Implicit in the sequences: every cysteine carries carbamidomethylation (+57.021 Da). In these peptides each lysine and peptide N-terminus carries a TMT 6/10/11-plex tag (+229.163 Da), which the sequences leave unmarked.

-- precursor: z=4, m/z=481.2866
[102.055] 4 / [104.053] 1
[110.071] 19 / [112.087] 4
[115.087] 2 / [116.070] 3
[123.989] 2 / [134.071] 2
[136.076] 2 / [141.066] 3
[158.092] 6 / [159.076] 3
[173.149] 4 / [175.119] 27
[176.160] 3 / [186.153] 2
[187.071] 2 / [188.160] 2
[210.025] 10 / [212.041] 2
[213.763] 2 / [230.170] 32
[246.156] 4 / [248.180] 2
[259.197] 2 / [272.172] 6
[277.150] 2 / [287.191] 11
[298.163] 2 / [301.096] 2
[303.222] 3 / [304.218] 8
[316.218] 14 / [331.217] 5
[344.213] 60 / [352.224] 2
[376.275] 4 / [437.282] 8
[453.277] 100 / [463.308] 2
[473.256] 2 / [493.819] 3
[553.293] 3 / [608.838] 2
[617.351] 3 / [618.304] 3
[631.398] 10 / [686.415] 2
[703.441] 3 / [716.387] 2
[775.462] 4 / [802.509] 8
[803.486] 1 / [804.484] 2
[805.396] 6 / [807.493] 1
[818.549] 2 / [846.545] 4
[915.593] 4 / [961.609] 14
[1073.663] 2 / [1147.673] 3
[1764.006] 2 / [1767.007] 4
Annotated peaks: 175.12 -> y1, 775.46 -> y4, 331.22 -> b1, 846.55 -> b4, 1147.67 -> b7, 158.09 -> y1-NH3, 303.22 -> a1, 818.55 -> a4, 112.09 -> Imm-R-NH3, 230.17 -> cleaved tag
Best candidate: TKSAVSDKQDR
Assignment confidence: 0.90
Formula: C73[13C]12H147N20[15N]3O26
Theoretical neutral mass: 1921.1201 Da
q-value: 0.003
Organism: Homo sapiens
Precursor neutral mass: 1921.117 Da
Order not fixed by the main ion series: K2-A4, V5-D7, K8-D10

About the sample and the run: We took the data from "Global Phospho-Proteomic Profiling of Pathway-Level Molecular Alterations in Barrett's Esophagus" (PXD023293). The origin of the sample is Homo sapiens. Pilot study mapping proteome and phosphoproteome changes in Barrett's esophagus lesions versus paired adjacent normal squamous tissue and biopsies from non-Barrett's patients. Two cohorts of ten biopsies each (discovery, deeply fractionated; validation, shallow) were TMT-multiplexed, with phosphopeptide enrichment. Enzyme: trypsin. Acquisition was done on Q Exactive HF-X. The peak lists were processed by MaxQuant, which moves fragments of known charge to their 1+ m/z.